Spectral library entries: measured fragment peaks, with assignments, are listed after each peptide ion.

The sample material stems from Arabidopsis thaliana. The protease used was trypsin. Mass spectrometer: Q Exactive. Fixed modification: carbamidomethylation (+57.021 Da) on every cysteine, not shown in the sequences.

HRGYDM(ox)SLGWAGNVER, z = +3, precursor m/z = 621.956
129.102 72
130.065 8
130.086 23
136.076 74 Imm-Y
147.113 40
159.092 43 Imm-W
173.093 9
175.119 64 y1
185.165 13
186.125 4
187.144 29
201.087 4
213.160 20
226.119 15
245.077 7
246.181 4
261.124 4
291.169 4
315.144 25 b5++
376.223 18
388.231 33
388.662 24 b6++
409.240 8
423.168 15 b7-H2O++
432.176 20 b7++
465.251 8
479.261 8
501.317 4
544.785 4 y10++
563.262 13
574.295 58 y5
602.368 8
629.276 27 b5
645.333 80 y6
654.389 8
708.297 15
710.330 60
752.376 9
815.361 4
823.413 16
824.430 4
831.418 27 y7
845.334 10 b7-H2O
871.356 21
888.433 100 y8
927.446 8
969.454 4 b9-CH4SO
984.448 8
1033.453 12 b9
1050.520 16
1088.565 8
1089.554 7
Chance of being right: 0.99

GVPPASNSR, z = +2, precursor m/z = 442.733
70.066 100 Imm-P
72.082 7 Imm-V
84.081 14
86.097 6
91.058 6
98.061 2
110.072 5
126.055 3
129.102 26 a2
130.087 2
132.084 2
136.076 5
141.102 2 PA-CO internal
147.113 1
157.098 1 b2
167.055 10
169.098 4 PA internal
175.119 5 y1
221.085 2
225.043 3
239.095 27
251.900 1
252.898 16
270.908 3
299.060 5
316.161 42 y6++
324.869 1
325.900 1
346.885 2
364.688 39 y7++
463.226 8 y4
534.264 14 y5
631.317 45 y6
728.369 7 y7
Chance of being right: 0.99

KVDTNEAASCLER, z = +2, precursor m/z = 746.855
110.072 12
120.081 7
129.102 100
130.086 3
136.076 4
147.113 3
158.092 2 y1-NH3
159.092 7
170.060 1
175.119 32 y1
183.149 14
200.176 1 a2
210.161 3 b2-H2O
216.098 4 TN internal
228.169 3 b2
298.155 1
343.199 4 b3
448.213 7
495.754 6
563.238 3
664.305 13 y5
676.326 15
735.342 15 y6
738.344 5 precursor-NH3++
806.382 28 y7
901.398 3
935.424 13 y8
990.496 2
1049.469 17 y9
1150.518 27 y10
1234.543 1
1248.514 3 y11-NH3
1249.613 7
1265.542 49 y11
1364.608 21 y12
1366.626 5
Chance of being right: 0.99